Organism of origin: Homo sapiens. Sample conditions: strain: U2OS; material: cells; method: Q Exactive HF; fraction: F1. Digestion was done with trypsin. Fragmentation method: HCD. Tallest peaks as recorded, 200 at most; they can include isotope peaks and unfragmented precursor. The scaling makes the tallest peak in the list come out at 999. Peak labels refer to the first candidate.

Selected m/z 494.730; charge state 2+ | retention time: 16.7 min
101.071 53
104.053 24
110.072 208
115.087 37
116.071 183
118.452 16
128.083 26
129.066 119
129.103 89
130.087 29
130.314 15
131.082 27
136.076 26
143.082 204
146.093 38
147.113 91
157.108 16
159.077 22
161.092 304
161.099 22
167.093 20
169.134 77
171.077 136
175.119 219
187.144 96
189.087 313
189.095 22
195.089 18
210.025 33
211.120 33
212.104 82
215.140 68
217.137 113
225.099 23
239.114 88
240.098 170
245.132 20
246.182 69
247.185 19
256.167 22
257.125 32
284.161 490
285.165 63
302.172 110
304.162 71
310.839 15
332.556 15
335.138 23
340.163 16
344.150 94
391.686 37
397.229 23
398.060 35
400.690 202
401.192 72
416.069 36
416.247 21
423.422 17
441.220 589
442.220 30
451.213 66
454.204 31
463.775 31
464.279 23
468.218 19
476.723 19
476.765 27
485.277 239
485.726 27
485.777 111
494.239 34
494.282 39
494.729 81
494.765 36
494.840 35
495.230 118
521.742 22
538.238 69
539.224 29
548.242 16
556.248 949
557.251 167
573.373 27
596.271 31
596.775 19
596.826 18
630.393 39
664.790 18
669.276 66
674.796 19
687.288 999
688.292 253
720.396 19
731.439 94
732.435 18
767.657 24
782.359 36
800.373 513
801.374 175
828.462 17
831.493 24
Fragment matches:
- y5, 687.29
- y4, 556.25
- y3, 441.22
- y6, 800.37
- b3-H2O, 284.16
- b2, 189.09
- a2, 161.09
- y5 13C, 688.29
- y1, 175.12
- Imm-H, 110.07
- y6++, 400.69
- y6 13C, 801.37
- y4 13C, 557.25
- b2-H2O, 171.08
- int. LM-CO, 217.14
- b3, 302.17
- int. TL-CO, 187.14
- y5++, 344.15
- precursor++, 494.73
- y6++ 13C, 401.19
- y2, 304.16
- y4-H2O, 538.24
- int. TL, 215.14
- y7++, 451.21
- y5-H2O, 669.28
- b3-H2O 13C, 285.17
- y6-H2O++, 391.69
- y6-H2O, 782.36
- y3 13C, 442.22
- y4-NH3, 539.22
- precursor-H2O++, 485.73
- Imm-M, 104.05
- int. LM, 245.13
- b5, 548.24
- y1-H2O, 157.11
Suggested sequence: STLMN(+0.98)HER [99%]
Monoisotopic mass: 987.4444 Da; Cleavages seen: 7 of 7; Protein match: Zinc finger protein 250 (ZNF250, P15622); Position in protein: 408-415; Organism: Homo sapiens; Order not fixed by the main ion series: none